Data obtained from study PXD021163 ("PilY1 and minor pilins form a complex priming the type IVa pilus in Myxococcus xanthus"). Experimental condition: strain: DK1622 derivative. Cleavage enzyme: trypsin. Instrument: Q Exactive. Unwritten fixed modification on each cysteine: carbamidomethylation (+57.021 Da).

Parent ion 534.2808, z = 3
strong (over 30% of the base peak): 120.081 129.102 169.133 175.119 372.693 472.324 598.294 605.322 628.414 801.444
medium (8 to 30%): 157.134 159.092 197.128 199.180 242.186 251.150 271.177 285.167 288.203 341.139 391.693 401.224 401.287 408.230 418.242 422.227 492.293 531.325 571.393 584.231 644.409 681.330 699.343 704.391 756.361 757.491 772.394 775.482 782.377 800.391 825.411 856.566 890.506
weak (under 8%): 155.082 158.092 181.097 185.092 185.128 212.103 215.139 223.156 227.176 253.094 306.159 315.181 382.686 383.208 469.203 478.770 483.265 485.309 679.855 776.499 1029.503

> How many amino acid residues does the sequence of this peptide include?
Its length is 13 residues.

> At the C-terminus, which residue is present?
Arginine, R.

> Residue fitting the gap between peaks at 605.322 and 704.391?
Gap: 99.069 | Match: valine (V) | Residue mass: 99.068

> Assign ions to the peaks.
ion	m/z
y1 +R	175.119
y2 +M	306.159
y4 +WL	605.322
y5 +V	704.391
y6 +P	801.444
y6²⁺	401.224
b2 +RQ	285.167
b4 +PT	483.265
b5 +D	598.294
b6 +T	699.343
b7 +T	800.391
y1-NH3	158.092
b6-H2O	681.330
b7-H2O	782.377
b7-H2O²⁺	391.693
a7	772.394
int PVW	383.208
imm W	159.092

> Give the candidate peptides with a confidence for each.
RQPTDTTPVWLMR
Confidence in the match: 0.99
Probable co-eluting peptide: LKPGGEQDFGVAIIR, charge 3, m/z 533.97; its peaks: b2 242.186, y2 288.203, y3 401.287, y4 472.324, y5 571.393, y6 628.414, y7 775.482, b8 825.411, y8 890.506, b10 1029.503